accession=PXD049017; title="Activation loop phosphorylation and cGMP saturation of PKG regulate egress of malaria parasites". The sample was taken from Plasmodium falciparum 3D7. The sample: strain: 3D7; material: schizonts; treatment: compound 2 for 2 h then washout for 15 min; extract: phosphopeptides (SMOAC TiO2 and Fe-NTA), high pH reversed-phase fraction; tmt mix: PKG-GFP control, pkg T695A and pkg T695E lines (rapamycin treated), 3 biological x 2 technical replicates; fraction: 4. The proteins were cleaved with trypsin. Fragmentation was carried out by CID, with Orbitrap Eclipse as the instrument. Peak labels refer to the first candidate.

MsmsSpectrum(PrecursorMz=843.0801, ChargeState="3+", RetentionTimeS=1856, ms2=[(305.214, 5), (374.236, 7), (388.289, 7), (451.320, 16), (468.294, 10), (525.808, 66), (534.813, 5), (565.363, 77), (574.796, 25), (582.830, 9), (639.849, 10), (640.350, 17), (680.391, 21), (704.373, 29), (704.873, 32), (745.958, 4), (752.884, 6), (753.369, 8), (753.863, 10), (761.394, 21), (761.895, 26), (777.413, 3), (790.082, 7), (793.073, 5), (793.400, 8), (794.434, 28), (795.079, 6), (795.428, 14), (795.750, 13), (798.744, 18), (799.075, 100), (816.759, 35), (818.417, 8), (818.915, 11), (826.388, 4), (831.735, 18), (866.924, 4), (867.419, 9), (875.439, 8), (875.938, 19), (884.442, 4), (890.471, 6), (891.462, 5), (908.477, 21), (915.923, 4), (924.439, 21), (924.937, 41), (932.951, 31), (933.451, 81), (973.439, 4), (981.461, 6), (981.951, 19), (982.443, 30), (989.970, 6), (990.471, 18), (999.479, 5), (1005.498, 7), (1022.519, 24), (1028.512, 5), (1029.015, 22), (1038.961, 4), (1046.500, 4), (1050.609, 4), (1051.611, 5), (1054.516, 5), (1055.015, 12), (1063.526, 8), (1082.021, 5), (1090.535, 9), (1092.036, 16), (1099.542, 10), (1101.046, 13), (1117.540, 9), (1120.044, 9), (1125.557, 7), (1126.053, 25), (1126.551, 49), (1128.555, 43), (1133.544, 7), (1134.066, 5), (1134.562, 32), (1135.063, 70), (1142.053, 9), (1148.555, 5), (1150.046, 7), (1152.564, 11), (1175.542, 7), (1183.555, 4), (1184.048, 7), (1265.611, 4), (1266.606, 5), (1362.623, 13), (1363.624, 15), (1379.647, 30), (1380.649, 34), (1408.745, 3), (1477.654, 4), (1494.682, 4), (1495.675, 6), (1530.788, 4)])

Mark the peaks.
y1 +K(tmtpro) 451.320
y2 +N 565.363
y3 +D 680.391
y4 +N 794.434
y5 +N 908.477
y6 +N 1022.519
y8 +NE 1265.611
y9 +N 1379.647
y10 +D 1494.682
y12++ +K(tmtpro)E 1028.512
b4++ 574.796
b7++ +NNE 753.369
b12++ 1038.961
y4-NH3 777.413
y5-H2O 890.471
y6-NH3 1005.498
y7-H2O 1133.544
y9-NH3 1362.623
y10-NH3 1477.654
b3-H3PO4++ 468.294
b4-H3PO4 1050.609
b4-H3PO4++ 525.808
b5-H3PO4++ 582.830
b6-H3PO4++ 639.849
b7-H3PO4++ 704.373
b8-H3PO4++ 761.394
b9-H3PO4++ 818.417
b10-H3PO4++ 875.439
b11-H3PO4++ 932.951
b12-H3PO4++ 989.970
cleaved tag 305.214
b7-H3PO4++ iso1 704.873
b8-H3PO4++ iso1 761.895
b9-H3PO4++ iso1 818.915
b4-H3PO4 iso1 1051.611
y8 iso1 1266.606
y9-NH3 iso1 1363.624
y9 iso1 1380.649
y10 iso1 1495.675

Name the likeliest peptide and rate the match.
(tmtpro)-S(ph)K(tmtpro)EDNNENNNDNK(tmtpro) (near certain, 99%)

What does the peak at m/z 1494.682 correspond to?
Peak m/z 1494.682 -> y10: the last 10 residues (DNNENNNDNK), charge 1+.

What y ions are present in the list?
y1, y2, y3, y4, y5, y6, y8, y9, y10 and y12.

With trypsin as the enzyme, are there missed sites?
missed=1; after K2.

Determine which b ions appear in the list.
b4, b7 and b12.